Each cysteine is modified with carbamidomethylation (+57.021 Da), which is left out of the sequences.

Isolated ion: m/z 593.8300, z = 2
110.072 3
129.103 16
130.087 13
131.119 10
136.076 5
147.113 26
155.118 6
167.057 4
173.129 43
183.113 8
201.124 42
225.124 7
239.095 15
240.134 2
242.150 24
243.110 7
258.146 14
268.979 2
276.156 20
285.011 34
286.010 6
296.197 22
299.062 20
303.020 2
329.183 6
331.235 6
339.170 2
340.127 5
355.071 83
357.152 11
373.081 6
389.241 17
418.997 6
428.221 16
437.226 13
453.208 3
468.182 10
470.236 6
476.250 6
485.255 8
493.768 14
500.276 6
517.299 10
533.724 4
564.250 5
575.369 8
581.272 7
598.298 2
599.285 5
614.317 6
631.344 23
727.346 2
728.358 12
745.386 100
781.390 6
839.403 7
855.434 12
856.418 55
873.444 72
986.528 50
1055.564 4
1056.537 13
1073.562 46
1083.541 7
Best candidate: LSLQNNQLEK (99%)
From protein: Podocan (PODN, Q7Z5L7)
Residues: 101-110
Protein's organism: Homo sapiens
Precursor neutral mass: 1185.645 Da
Annotated peaks: 147.113: y1+, 276.156: y2+, 389.241: y3+, 517.299: y4+, 631.344: y5+, 745.386: y6+, 873.444: y7+, 437.226: y7++, 986.528: y8+, 493.768: y8++, 1073.562: y9+, 201.124: b2+, 129.103: y1-H2O+, 130.087: y1-NH3+, 258.146: y2-H2O+, 500.276: y4-NH3+, 614.317: y5-NH3+, 728.358: y6-NH3+, 855.434: y7-H2O+, 856.418: y7-NH3+, 428.221: y7-H2O++, 485.255: y8-NH3++, 1056.537: y9-NH3+, 183.113: b2-H2O+, 296.197: b3-H2O+, 781.390: b7-NH3+, 173.129: a2+, 242.150: int LQ, 243.110: int QN, 329.183: int SLQ, 357.152: int QNN, 470.236: int LQNN

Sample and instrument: The sample was prepared from Homo sapiens. Fragmented by HCD.